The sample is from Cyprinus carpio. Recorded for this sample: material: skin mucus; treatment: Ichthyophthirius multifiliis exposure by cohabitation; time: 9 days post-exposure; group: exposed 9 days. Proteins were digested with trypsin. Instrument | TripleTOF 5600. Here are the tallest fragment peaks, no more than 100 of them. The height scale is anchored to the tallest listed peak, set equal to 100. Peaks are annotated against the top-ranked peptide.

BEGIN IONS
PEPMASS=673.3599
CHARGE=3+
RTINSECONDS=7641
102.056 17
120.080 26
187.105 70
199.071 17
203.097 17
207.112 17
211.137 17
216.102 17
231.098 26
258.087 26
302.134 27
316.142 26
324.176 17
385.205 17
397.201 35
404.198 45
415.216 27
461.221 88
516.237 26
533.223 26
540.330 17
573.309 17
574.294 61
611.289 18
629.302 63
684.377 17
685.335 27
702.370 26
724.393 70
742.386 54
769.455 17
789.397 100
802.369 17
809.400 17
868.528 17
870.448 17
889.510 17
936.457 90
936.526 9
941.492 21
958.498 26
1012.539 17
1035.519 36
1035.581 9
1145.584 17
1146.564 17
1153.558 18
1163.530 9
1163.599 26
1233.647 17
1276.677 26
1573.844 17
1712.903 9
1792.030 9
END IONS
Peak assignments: {"immonium E": 102.056, "immonium F": 120.080, "a2": 187.105, "TE internal": 231.098, "TEA internal": 302.134, "y3": 404.198, "y4": 461.221, "b5": 516.237, "y5": 574.294, "b6": 629.302, "y6-17": 685.335, "y6": 702.370, "b7-18": 724.393, "b7": 742.386, "y7": 789.397, "y8": 936.457, "y9": 1035.519, "y10-18": 1145.584, "y10-17": 1146.564, "y10": 1163.599, "y11": 1276.677}
Top hit: DVTEALILQVFSQIGPC[Carbamidomethyl]K
Chance of being right: 0.99
Elemental formula: C90H148N22O28S; Theoretical neutral mass: 2017.0554 Da; Precursor error: +1.2 ppm; Intensity explained: 61%; Bond coverage: 11 of 17; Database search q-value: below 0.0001; Neutral mass: 2017.058 Da